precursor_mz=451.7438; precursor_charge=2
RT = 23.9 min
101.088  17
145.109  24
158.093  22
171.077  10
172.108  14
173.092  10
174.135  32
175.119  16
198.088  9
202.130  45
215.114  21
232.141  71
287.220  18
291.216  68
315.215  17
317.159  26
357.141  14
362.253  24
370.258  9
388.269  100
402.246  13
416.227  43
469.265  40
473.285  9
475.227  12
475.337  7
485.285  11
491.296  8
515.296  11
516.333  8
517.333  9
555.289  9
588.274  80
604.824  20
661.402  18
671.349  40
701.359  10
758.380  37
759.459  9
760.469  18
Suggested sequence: [iTRAQ4plex]-GLP[Oxidation]GADGR (good)
Mods: an iTRAQ 4-plex tag on the N-terminus and oxidation on P3 | Formula: C34[13C]3H63N12[15N]O13 | Precursor mass error: -1.0 ppm | Explained intensity: 45% | Cleavages seen: 6 of 7 | Protein: Collagen alpha-2(I) chain (COL1A2, P08123) | Protein positions: 406-413 | Measured neutral mass: 901.473 Da
Labelled peaks: intact tag 145.109; y1-NH3 158.093; internal-P[Oxidation]G 171.077; a1 174.135; y1 175.119; b1 202.130; y2-NH3 215.114; y2 232.141; a2 287.220; b2 315.215; internal-P[Oxidation]GAD 357.141; y5 475.227; b4 485.285; y6 588.274; b6 671.349; y7 701.359

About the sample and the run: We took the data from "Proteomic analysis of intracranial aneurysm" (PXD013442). The sample was sourced from Homo sapiens. Sample conditions: material: brain vessel tissue; groups in itraq mix: control and three intracranial aneurysm subgroups (pooled). For digestion, trypsin was used. Acquired on LTQ Orbitrap with HCD.